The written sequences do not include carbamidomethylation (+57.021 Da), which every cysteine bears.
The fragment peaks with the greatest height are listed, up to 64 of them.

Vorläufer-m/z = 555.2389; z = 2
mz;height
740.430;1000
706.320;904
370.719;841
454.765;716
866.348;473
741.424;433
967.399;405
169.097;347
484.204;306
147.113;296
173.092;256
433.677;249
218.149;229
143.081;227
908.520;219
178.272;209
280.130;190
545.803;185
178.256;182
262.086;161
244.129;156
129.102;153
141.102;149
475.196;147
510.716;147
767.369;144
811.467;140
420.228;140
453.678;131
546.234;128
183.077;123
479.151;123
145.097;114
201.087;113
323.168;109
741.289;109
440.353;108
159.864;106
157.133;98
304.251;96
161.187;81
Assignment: AATCGDNCIK (confidence 99%)
Modifications: only the fixed ones; Species: Mus musculus
Ions assigned:
129.102: y1-H2O
143.081: b2
147.113: y1
244.129: b3
420.228: y3
433.677: y7^2
475.196: y8-H2O^2
484.204: y8^2
510.716: y9-H2O^2
546.234: prec-H2O^2
706.320: y6
866.348: y7
967.399: y8

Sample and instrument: The biological material was derived from Mus musculus. Conditions of this sample: material: testis; time: adult; extract: 80S ribosome (monosome) proteins. The sample was digested using trypsin. Spectra from Orbitrap Fusion Lumos, fragmentation method HCD.